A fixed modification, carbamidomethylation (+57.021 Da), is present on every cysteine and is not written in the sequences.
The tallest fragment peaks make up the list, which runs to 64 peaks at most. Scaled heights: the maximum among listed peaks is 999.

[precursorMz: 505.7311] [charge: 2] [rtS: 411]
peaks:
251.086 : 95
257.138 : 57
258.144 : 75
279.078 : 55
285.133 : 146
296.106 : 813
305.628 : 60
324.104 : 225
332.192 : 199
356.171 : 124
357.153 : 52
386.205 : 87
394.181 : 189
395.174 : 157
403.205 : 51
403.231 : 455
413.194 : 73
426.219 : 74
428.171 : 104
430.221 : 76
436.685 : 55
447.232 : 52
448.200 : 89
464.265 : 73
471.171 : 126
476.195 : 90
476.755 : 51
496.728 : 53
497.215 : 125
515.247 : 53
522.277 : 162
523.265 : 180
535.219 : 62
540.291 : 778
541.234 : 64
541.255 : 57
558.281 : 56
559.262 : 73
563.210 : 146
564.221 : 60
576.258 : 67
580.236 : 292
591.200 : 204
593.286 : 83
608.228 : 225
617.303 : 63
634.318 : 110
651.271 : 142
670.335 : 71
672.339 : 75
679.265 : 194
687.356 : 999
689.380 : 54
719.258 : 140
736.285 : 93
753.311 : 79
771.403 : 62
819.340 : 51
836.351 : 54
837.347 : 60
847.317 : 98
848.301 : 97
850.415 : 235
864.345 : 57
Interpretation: CYFHAGQK
Confidence: high, 99%
Modifications: only the fixed ones; Molecular formula: C45H63N13O12S; Mass error: +3.6 ppm; Backbone bonds with an ion: 7 of 7; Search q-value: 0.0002; Observed mass: 1009.448 Da
Peak labels: internal FH-CO = 257.138; y2-NH3 = 258.144; internal FH = 285.133; a2 = 296.106; b2 = 324.104; y3 = 332.192; internal FHA = 356.171; y4-NH3 = 386.205; internal HAGQ = 394.181; y4 = 403.231; internal FHAG = 413.194; internal YFH = 448.200; b3 = 471.171; parent-H2O++ = 496.728; parent-NH3++ = 497.215; y5-NH3 = 523.265; y5 = 540.291; a4 = 580.236; b4 = 608.228; a5 = 651.271; y6-NH3 = 670.335; b5 = 679.265; y6 = 687.356; b6 = 736.285; a7 = 836.351; b7-NH3 = 847.317; y7 = 850.415; b7 = 864.345

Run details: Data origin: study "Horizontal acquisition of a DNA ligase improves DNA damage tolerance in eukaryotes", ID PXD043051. Origin (species): Adineta vaga. The sample: material: whole animal soluble protein extract. Digestion was done with trypsin. Instrument used: timsTOF Pro.